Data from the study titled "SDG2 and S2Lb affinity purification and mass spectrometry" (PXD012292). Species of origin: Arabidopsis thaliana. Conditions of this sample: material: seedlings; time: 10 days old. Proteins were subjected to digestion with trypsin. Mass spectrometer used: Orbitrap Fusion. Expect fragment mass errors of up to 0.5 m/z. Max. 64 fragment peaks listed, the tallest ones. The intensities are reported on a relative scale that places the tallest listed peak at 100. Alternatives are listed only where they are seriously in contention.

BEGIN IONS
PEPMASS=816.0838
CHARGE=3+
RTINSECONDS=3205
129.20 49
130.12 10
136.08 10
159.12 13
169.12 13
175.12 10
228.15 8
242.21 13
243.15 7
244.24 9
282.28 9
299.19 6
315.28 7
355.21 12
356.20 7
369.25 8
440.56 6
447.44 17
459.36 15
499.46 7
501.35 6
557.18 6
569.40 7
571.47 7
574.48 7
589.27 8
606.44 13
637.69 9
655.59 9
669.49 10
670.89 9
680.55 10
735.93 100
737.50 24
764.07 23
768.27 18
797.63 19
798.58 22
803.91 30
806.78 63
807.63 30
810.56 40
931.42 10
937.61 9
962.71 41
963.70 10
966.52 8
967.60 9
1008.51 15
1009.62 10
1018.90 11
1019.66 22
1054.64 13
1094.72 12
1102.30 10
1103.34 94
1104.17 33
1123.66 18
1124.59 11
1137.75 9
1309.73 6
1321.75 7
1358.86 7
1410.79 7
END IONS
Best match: KLPAIGGNEGVTWDDGVYDGVRK (99%)
Modifications: none; Molecular formula: C108H168N30O35; Calculated monoisotopic mass: 2445.2288 Da; Error: +0.3 ppm; Share of listed intensity explained: 48%; Bond coverage: 13 of 22; Observed mass: 2445.230 Da; Residues whose order the peaks leave open: K1-L2, G6-G10, G16-V17, G20-K23
Fragment annotation: 735.93 [y21^3+]; 1103.34 [y21^2+]; 129.20 [y1-H2O]; 962.71 [y18^2+]; 737.50 [y6]; 1123.66 [y10]; 447.44 [y8^2+]; 459.36 [y4]; 1008.51 [y9]; 159.12 [imm W]; 242.21 [b2]; 1054.64 [y20^2+]; 1018.90 [y19^2+]; 1124.59 [y10 13C]; 136.08 [imm Y]; 1009.62 [y9 13C]; 1137.75 [b12]; 655.59 [y11^2+]; 937.61 [b10]; 369.25 [y6^2+]; 569.40 [b12^2+]; 574.48 [y5]; 1410.79 [y12]; 1309.73 [y11]